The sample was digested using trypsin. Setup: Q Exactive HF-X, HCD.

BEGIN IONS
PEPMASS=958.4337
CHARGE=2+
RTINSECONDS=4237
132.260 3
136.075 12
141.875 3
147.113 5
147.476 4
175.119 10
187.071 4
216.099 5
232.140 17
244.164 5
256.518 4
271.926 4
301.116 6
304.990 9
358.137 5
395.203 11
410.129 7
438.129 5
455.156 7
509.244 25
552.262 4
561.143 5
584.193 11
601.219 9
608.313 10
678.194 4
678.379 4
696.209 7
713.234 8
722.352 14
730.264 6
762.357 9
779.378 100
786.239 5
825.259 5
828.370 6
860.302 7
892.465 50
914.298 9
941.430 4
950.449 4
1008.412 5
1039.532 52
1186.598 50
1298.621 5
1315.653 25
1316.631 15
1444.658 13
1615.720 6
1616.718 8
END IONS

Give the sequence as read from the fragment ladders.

A neutral mass of 1914.853 Da follows from the precursor at m/z 958.4337 with charge 2+.

y series, read from the C-terminus, starting from water plus a proton (19.018):
y1 175.119: +156.101 = R
y2 232.140: +57.021 = G
y3 395.203: +163.063 = Y
y4 509.244: +114.041 = N
y5 608.313: +99.069 = V
y6 722.352: +114.039 = N
y7 779.378: +57.026 = G
y8 892.465: +113.087 = L/I
y9 1039.532: +147.067 = F
y10 1186.598: +147.066 = F
y11 1315.653: +129.055 = E
How far from the last y ion to MH+? 600.21 = a stretch of undetermined residues

b series (read from the N-terminus; start 1.007, a proton):
b? 187.071: +186.064 = a mass that would fit W, or A + D, or E + G
b? 301.116: +114.045 = N
b? 358.137: +57.021 = G
b? 601.219: +243.082 = a mass that would fit D + Q, or E + N, or G + W
b? 730.264: +129.045 = E

The steps fix <186.064>NG<243.082>EFFLGNVNYGR, where a mass stands for residues that they leave open. Mass does not tell L from I, so L stands for either.

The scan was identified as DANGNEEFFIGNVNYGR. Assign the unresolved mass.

DA weighs 186.064, for the gap of 186.064.
NE weighs 243.086, for the gap of 243.082.
Its calculated mass is 1914.850 Da, and the precursor gives 1914.853.

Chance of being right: 0.99
Annotated peaks:
imm. Y: 136.075
y1: 175.119
b2: 187.071
y2: 232.140
b3: 301.116
b4: 358.137
y3: 395.203
b5-NH3: 455.156
y4: 509.244
b6-NH3: 584.193
b6: 601.219
y5: 608.313
b7-NH3: 713.234
y6: 722.352
b7: 730.264
y7-NH3: 762.357
y7: 779.378
b8-NH3: 860.302
y8: 892.465
y9: 1039.532
y10: 1186.598
y11-NH3: 1298.621
y11: 1315.653